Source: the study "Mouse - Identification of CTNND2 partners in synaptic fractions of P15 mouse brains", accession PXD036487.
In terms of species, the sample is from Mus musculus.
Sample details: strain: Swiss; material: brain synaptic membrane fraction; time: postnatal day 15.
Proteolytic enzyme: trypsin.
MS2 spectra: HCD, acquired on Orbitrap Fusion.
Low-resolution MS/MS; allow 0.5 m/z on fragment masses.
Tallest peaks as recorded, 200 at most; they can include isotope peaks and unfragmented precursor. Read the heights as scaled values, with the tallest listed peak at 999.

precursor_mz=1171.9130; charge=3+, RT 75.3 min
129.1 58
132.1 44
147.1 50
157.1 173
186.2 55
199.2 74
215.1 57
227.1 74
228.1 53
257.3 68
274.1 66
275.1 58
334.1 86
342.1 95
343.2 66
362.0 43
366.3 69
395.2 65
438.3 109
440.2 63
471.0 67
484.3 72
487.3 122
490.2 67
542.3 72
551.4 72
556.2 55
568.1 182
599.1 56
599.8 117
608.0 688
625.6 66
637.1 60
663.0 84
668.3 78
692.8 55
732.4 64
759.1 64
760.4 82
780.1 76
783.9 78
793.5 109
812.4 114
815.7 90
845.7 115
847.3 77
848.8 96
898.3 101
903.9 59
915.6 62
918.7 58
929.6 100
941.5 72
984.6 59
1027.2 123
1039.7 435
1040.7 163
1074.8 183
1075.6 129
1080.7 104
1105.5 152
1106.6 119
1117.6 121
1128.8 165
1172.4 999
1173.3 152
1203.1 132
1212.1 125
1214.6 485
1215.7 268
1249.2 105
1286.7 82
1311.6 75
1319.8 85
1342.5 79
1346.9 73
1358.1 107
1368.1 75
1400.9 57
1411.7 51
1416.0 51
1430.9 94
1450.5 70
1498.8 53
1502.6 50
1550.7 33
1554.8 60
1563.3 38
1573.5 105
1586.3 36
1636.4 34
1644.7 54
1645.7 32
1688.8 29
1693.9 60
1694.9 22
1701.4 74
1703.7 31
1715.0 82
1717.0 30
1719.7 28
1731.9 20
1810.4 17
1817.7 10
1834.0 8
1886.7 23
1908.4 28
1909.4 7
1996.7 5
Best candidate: LLTSCYVGPTRQQFTVSSDDTPPLNAGNIYQK
Est. probability: 0.99
Other possibilities: none close
Chemical formula: C154H241N41O51S | Calculated mass: 3512.7246 Da | Error: -2.1 ppm | Bond coverage: 15 of 31 | Protein: WD repeat-containing protein 81 (Wdr81, Q5ND34) | Residues: 1245-1276 | Taxon: Mus musculus | Precursor neutral mass: 3512.717 Da | Order not shown by the fragments: T3-S4, Y6-V7, G8-Q12, Q13-V16, S18-D19, D20-T21, P23-N25, G27-N28, Y30-Q31
Ion assignments: y1 at 147.1; y3 at 438.3; y4 at 551.4; y6(2+) at 362.0; y7 at 793.5; y10 at 1117.6; y11 at 1214.6; y11(2+) at 608.0; y13 at 1430.9; y16 at 1719.7; y25(2+) at 1368.1; y27(2+) at 1498.8; y28(2+) at 1550.7; y30(2+) at 1644.7; b2 at 227.1; b12 at 1319.8; b16(2+) at 898.3; b17(2+) at 941.5; y1-H2O at 129.1; y2-H2O at 257.3; a2 at 199.2; y11 iso1 at 1215.7